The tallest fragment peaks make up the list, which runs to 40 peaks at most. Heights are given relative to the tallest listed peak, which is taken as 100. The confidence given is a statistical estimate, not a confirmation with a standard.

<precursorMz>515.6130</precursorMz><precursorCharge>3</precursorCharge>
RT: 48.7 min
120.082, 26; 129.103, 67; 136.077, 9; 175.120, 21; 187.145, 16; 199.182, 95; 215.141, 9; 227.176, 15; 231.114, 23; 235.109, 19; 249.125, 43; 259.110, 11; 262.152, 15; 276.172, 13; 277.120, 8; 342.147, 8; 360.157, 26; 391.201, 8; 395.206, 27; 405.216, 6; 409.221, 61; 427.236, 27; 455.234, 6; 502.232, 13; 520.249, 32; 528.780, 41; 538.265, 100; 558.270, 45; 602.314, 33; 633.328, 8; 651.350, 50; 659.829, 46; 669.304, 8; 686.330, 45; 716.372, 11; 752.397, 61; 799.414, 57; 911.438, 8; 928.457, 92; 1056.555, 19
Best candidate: IIDFKEIQYGYR (low); alternatively LIDFKEIQYGYR (low)
The I/L forms fit the peaks equally well.
Measured neutral mass: 1543.817 Da
Assigned peaks (best match): y1 = 175.120, y3 = 395.206, y4 = 558.270, y5 = 686.330, y6 = 799.414, y7 = 928.457, y8 = 1056.555, y8²⁺ = 528.780, y9²⁺ = 602.314, y10²⁺ = 659.829, y11²⁺ = 716.372, b2 = 227.176, y5-NH3 = 669.304, y7-NH3 = 911.438, a2 = 199.182, int FK = 276.172, int DFK = 391.201, int FKE = 405.216, F immonium = 120.082, Y immonium = 136.077

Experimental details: Taxon: Homo sapiens. The enzyme used for digestion was trypsin. Fragmentation = HCD.